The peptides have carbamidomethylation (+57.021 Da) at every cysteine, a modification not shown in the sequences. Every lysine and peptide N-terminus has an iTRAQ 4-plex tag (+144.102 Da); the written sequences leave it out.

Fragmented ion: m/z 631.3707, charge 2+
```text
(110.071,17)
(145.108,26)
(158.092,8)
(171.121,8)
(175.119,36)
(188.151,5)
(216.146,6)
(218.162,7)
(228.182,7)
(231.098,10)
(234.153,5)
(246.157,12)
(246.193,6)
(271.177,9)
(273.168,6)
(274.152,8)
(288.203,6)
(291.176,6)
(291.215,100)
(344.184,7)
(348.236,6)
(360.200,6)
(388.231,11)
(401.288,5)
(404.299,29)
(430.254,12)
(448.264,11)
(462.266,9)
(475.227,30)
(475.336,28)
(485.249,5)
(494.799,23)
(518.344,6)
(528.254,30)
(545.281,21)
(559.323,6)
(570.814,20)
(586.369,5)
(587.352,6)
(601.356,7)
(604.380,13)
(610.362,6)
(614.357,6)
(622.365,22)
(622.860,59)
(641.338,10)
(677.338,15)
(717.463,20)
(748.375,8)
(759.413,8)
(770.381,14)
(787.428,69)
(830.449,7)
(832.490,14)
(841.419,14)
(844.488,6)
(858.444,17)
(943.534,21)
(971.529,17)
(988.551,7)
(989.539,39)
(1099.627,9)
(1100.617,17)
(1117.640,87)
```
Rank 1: ERDIEALK (99%)
Mods: only the fixed ones
Matched intensity: 49%
Cleavages seen: 7 of 7
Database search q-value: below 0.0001
Measured neutral mass: 1260.727 Da
Stretches of unproven order: none
Peaks accounted for: 291.22 (y1) | 404.30 (y2) | 475.34 (y3) | 604.38 (y4) | 717.46 (y5) | 832.49 (y6) | 494.80 (y7^2+) | 274.15 (b1) | 430.25 (b2) | 545.28 (b3) | 858.44 (b6) | 971.53 (b7) | 586.37 (y4-18) | 587.35 (y4-17) | 528.25 (b3-17) | 641.34 (b4-17) | 770.38 (b5-17) | 841.42 (b6-17) | 246.16 (a1) | 830.45 (a6) | 943.53 (a7) | 622.37 (parent-18^2+) | 622.86 (parent-17^2+) | 145.11 (cleaved tag)

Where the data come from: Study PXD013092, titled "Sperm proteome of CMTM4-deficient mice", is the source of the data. The biological material was derived from Mus musculus. Conditions of this sample: material: sperm; itraq mix: Cmtm4 knockout and wild type. For digestion, trypsin was used. The peptides were measured on Q Exactive.